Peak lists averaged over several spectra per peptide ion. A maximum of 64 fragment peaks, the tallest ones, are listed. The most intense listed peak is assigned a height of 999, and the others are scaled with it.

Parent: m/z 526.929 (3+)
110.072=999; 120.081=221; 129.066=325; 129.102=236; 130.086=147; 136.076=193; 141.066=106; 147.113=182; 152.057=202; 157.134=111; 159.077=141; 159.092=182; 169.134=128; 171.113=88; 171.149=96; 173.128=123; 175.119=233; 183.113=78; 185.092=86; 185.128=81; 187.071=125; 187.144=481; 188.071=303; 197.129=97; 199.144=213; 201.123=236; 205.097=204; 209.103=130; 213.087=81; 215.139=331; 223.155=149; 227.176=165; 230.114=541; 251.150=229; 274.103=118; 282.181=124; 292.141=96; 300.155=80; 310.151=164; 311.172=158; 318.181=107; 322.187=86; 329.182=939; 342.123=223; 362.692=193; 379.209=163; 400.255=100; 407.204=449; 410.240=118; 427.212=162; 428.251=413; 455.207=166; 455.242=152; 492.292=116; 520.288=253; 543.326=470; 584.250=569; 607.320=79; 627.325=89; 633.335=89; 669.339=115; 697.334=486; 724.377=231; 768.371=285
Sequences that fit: {"M(ox)GHIELASPTAHIW": "99%"}
Elemental formula: C71H107N19O20S
Theoretical neutral mass: 1577.7660 Da
Bonds covered: 10 of 13
From protein: DNA-directed RNA polymerase subunit beta' (rpoC, P0A8T7)
Taxon: Escherichia coli
Residues the ladder does not order: M1-H3, T10-A11
Peaks accounted for:
110.072=999 <imm. H>; 120.081=221 <unassigned>; 129.066=325 <unassigned>; 129.102=236 <unassigned>; 130.086=147 <unassigned>; 136.076=193 <unassigned>; 141.066=106 <b2-CH4SO>; 147.113=182 <unassigned>; 152.057=202 <unassigned>; 157.134=111 <unassigned>; 159.077=141 <unassigned>; 159.092=182 <imm. W>; 169.134=128 <unassigned>; 171.113=88 <unassigned>; 171.149=96 <unassigned>; 173.128=123 <unassigned>; 175.119=233 <unassigned>; 183.113=78 <unassigned>; 185.092=86 <unassigned>; 185.128=81 <unassigned>; 187.071=125 <unassigned>; 187.144=481 <unassigned>; 188.071=303 <unassigned>; 197.129=97 <unassigned>; 199.144=213 <unassigned>; 201.123=236 <unassigned>; 205.097=204 <y1>; 209.103=130 <unassigned>; 213.087=81 <unassigned>; 215.139=331 <unassigned>; 223.155=149 <unassigned>; 227.176=165 <unassigned>; 230.114=541 <unassigned>; 251.150=229 <unassigned>; 274.103=118 <unassigned>; 282.181=124 <unassigned>; 292.141=96 <int(TAH-H2O)>; 300.155=80 <unassigned>; 310.151=164 <int(TAH)>; 311.172=158 <unassigned>; 318.181=107 <y2>; 322.187=86 <int(AHI)>; 329.182=939 <unassigned>; 342.123=223 <b3>; 362.692=193 <y6++>; 379.209=163 <unassigned>; 400.255=100 <unassigned>; 407.204=449 <int(PTAH)>; 410.240=118 <unassigned>; 427.212=162 <a4>; 428.251=413 <unassigned>; 455.207=166 <b4>; 455.242=152 <y3>; 492.292=116 <unassigned>; 520.288=253 <int(PTAHI)>; 543.326=470 <unassigned>; 584.250=569 <b5>; 607.320=79 <unassigned>; 627.325=89 <y5>; 633.335=89 <b6-CH4SO>; 669.339=115 <a6>; 697.334=486 <b6>; 724.377=231 <y6>; 768.371=285 <b7>

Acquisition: The specimen is from Escherichia coli. MS2 fragmentation method: HCD.